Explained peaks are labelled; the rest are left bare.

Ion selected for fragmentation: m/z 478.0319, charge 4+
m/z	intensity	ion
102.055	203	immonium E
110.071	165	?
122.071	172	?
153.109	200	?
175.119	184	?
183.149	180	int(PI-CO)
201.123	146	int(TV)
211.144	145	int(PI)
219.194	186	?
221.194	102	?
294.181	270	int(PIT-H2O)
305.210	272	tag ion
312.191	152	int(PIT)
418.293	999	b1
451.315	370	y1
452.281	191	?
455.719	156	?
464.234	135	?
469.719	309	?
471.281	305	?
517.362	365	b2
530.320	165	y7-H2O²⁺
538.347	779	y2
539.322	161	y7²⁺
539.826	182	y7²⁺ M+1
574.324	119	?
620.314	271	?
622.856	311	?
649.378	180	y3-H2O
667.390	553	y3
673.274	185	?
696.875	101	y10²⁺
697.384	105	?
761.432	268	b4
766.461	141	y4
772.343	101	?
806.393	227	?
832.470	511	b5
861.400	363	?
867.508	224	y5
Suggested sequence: (itraq8)-LVEDAPITVESK(itraq8)
Estimated probability: 99%
Close rivals: none in contention
Modifications: an iTRAQ 8-plex tag on the N-terminus and an iTRAQ 8-plex tag on K12
Elemental formula: C71[13C]14H145N19[15N]2O27
Monoisotopic mass: 1908.1029 Da
Precursor mass error: -2.3 ppm
Share of listed intensity explained: 63%
Cleavages seen: 9 of 11
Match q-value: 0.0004
Protein: Arsenite methyltransferase (PHATRDRAFT_39627, B7G968)
Protein's organism: Phaeodactylum tricornutum
Precursor neutral mass: 1908.098 Da

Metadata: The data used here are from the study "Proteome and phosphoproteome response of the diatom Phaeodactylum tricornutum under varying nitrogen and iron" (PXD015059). The specimen is from Phaeodactylum tricornutum. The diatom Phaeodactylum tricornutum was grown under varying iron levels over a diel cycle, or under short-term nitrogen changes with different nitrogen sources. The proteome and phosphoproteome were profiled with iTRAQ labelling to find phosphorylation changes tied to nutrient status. Experimental condition: material: cells. Digest: trypsin. Measurements were performed with LTQ Orbitrap Velos as the instrument.